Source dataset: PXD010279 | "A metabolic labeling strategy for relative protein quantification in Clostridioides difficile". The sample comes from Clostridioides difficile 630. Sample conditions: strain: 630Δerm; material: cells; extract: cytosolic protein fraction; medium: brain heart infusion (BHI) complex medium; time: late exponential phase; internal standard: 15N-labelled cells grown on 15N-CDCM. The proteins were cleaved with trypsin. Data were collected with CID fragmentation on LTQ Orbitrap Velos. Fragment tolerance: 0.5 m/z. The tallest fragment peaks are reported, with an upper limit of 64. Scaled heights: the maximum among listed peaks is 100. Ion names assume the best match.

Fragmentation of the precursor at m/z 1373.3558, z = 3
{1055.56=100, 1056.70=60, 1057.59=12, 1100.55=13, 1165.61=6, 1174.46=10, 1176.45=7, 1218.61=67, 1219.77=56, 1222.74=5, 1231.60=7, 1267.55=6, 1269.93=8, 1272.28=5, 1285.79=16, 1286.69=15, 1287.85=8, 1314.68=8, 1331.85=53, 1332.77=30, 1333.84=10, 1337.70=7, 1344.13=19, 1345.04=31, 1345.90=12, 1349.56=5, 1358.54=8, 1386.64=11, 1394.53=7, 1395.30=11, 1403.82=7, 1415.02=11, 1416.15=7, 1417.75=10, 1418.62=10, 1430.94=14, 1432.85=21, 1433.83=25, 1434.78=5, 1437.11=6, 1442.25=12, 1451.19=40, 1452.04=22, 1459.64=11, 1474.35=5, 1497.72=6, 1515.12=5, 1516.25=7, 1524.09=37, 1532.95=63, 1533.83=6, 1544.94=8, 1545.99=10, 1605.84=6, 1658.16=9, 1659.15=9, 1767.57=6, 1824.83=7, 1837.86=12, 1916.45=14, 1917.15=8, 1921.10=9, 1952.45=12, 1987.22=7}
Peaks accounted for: y11+ = 1055.56 | y12+ +Y = 1218.61 | y13+ +L = 1331.85 | y14+ +V = 1430.94 | y15+ +N = 1544.94 | y16+ +L = 1658.16 | y25++ = 1344.13 | b12+ = 1285.79 | b13+ +F = 1432.85 | b24++ = 1345.04 | b25++ +V = 1394.53 | b26++ +L = 1451.19 | b33++ = 1837.86 | y11+ isotope = 1056.70 | y12+ isotope = 1219.77 | b12+ isotope = 1286.69 | y13+ isotope = 1332.77 | y15+ isotope = 1545.99 | y16+ isotope = 1659.15
Shortlist:
* EEGRPVGWSTSVFPQELAEVFDLNVLYPENQAAGVAAK - tentative
Neutral mass: 4117.046 Da